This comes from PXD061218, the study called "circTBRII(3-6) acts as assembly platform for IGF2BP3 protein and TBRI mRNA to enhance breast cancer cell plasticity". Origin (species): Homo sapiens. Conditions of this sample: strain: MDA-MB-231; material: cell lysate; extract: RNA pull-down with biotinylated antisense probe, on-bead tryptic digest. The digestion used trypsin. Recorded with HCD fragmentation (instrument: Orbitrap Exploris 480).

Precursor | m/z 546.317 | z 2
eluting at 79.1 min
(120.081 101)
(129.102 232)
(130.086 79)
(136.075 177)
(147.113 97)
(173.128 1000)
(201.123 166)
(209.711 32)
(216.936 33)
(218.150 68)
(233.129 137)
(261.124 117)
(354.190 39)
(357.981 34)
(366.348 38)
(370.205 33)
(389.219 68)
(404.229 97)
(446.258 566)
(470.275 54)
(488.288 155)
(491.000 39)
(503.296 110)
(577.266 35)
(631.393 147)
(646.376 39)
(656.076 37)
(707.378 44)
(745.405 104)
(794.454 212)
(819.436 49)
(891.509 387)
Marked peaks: 147.113 y1+ +K; 218.150 y2+ +A; 404.229 y3+ +W; 503.296 y4+ +V; 631.393 y5+ +K; 794.454 y6+ +Y; 891.509 y7+ +P; 446.258 y7++; 201.123 b2+ +TV; 129.102 y1-H2O+; 130.086 y1-NH3+; 389.219 y6-NH3++; 173.128 a2+; 233.129 internal PY-CO; 261.124 internal PY; 488.288 internal VPYK; 745.405 internal PYKVWA; 136.075 imm Y
Leading candidate: TVPYKVWAK 0.99
PTMs: none | Chemical formula: C54H82N12O12 | Cleavages seen: 7 of 8 | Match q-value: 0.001 | Neutral mass: 1090.619 Da | Specificity: one end was not made by the enzyme | Residues whose order the peaks leave open: T1-V2